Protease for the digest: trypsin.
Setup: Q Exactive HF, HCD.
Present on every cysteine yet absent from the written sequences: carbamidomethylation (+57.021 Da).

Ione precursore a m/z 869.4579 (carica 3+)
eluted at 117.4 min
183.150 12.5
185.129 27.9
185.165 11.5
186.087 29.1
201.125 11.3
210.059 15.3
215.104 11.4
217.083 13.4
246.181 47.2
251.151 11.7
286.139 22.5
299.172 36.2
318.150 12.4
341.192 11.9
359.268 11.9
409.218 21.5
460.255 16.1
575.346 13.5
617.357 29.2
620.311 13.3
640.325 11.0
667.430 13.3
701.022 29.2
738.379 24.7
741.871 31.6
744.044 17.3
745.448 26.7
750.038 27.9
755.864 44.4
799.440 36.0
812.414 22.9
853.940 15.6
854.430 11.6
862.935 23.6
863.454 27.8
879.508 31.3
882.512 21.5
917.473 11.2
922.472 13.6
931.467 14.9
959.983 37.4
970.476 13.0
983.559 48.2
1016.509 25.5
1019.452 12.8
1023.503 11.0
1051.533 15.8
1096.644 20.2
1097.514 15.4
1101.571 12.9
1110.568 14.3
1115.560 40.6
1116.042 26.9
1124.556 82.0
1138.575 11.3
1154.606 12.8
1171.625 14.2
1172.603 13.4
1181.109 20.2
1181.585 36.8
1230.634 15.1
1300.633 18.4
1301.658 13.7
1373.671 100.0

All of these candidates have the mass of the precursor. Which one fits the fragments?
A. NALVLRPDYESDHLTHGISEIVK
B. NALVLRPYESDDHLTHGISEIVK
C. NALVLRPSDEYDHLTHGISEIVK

Answer A: NALVLRPDYESDHLTHGISEIVK.

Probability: 99%
Peak labels: 1373.67 -> b12, 1124.56 -> b20^2+, 983.56 -> y9, 246.18 -> y2, 755.86 -> b13^2+, 1115.56 -> b20-H2O^2+, 959.98 -> b17^2+, 299.17 -> b3, 879.51 -> b8, 617.36 -> y11^2+, 186.09 -> b2, 185.13 -> AL internal, 863.45 -> precursor-H2O^3+, 1116.04 -> b20-NH3^2+, 745.45 -> y7, 1016.51 -> b18^2+, 862.94 -> b15^2+, 812.41 -> b14^2+, 882.51 -> y8, 409.22 -> LTHG internal, 1096.64 -> y10, 1181.11 -> b21^2+, 1051.53 -> b19-NH3^2+, 853.94 -> b15-H2O^2+, 1230.63 -> b22^2+, 931.47 -> b16^2+, 1171.63 -> b10, 922.47 -> b16-H2O^2+, 575.35 -> y5, 217.08 -> ES internal, 1172.60 -> b21-NH3^2+, 667.43 -> b6, 970.48 -> y17^2+, 1154.61 -> y20^2+, 359.27 -> y3, 251.15 -> HL internal, 854.43 -> b15-NH3^2+, 201.13 -> IS internal